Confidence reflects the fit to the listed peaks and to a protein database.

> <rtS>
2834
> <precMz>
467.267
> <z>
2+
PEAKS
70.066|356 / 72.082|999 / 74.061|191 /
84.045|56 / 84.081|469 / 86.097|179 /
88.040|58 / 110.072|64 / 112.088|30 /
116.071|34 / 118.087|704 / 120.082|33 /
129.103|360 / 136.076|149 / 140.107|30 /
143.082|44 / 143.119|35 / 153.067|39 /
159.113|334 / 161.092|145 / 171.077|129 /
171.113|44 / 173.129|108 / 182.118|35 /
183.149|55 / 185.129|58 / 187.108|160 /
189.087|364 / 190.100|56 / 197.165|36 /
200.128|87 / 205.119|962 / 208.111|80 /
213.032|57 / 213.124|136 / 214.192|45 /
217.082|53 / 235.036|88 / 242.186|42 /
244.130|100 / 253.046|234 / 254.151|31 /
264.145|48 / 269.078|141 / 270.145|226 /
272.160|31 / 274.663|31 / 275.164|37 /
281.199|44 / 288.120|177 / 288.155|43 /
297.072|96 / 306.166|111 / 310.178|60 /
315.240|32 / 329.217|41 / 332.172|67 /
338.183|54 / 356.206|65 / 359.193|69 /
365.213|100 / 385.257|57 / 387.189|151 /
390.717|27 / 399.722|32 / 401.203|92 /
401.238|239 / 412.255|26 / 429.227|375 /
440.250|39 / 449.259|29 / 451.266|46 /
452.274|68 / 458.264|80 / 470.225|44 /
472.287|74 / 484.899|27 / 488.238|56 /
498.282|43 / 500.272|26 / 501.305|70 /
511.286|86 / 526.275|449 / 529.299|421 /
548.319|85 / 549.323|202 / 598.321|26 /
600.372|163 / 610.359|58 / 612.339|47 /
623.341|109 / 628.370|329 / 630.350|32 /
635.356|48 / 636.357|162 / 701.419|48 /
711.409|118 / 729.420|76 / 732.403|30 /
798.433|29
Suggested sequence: KLSEAVTSV (0.99)
Modified residues: none
Theoretical neutral mass: 932.5179 Da
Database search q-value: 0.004
Organism: Homo sapiens
Measured neutral mass: 932.519 Da
Residues whose order the peaks leave open: K1-L2
Peak assignments:
72.082 → imm(V)
205.119 → y2
118.087 → y1
84.081 → imm(K-17)
529.299 → b5
628.370 → b6
74.061 → imm(T)
86.097 → imm(L/I)
288.120 → internal SEA
600.372 → a6
187.108 → y2-18
387.189 → internal SEAV
711.409 → b7-18
306.166 → y3
365.213 → b7^2+
401.203 → internal LSEA
511.286 → b5-18
458.264 → b4
729.420 → b7
501.305 → a5
359.193 → internal AVTS
356.206 → b7-18^2+
610.359 → b6-18
84.045 → imm(E-18)
701.419 → a7
214.192 → a2
288.155 → y3-18
242.186 → b2
329.217 → b3
440.250 → b4-18
399.722 → b8-18^2+
272.160 → internal AVT
254.151 → internal AVT-18
798.433 → b8-18

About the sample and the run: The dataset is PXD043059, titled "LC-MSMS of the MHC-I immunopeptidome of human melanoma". The specimen is from Homo sapiens. Experimental condition: extract: MHC class I immunoprecipitated peptides. These peptides were analyzed without prior protease digestion. Tandem mass spectra were obtained on orbitrap.